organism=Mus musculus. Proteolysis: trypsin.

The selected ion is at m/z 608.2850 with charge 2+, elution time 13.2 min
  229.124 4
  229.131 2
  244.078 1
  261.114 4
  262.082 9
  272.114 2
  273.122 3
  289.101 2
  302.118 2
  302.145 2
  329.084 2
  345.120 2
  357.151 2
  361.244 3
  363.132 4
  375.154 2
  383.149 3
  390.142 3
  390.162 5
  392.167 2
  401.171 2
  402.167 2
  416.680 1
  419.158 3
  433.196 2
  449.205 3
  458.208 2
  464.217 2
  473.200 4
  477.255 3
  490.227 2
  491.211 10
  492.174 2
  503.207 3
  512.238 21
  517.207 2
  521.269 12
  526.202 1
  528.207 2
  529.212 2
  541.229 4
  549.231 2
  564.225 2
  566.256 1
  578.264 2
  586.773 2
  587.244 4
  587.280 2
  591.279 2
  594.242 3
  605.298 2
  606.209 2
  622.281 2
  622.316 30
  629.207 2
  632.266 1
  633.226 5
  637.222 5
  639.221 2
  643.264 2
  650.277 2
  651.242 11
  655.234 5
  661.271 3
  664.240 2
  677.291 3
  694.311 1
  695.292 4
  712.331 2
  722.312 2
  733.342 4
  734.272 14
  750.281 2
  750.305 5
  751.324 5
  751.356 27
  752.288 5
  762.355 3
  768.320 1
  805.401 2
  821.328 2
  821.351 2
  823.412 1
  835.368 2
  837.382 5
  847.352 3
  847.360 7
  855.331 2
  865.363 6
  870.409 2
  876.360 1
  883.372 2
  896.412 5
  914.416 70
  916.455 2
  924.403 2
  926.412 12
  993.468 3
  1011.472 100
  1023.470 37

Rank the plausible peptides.
[Carbamidomethyl]-FPYETC[Carbamidomethyl]TIK - 0.85 / anything else - 0.15

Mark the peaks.
int TC[Carbamidomethyl] 262.082, b2 302.145, int TC[Carbamidomethyl]T-18 345.120, y3 361.244, int TC[Carbamidomethyl]T 363.132, int PYE 390.162, y7-17(2+) 449.205, int PYET 491.211, int ETC[Carbamidomethyl]T 492.174, y4 521.269, a4 566.256, b4 594.242, y5-17 605.298, y5 622.316, b5-18 677.291, b5 695.292, y6-18 733.342, y6 751.356, int PYETC[Carbamidomethyl]T 752.288, b6 855.331, y7-18 896.412, y7 914.416, y8-18 993.468, y8 1011.472

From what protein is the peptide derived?
Zona pellucida sperm-binding protein 2 (Zp2, P20239), residues 97 to 105.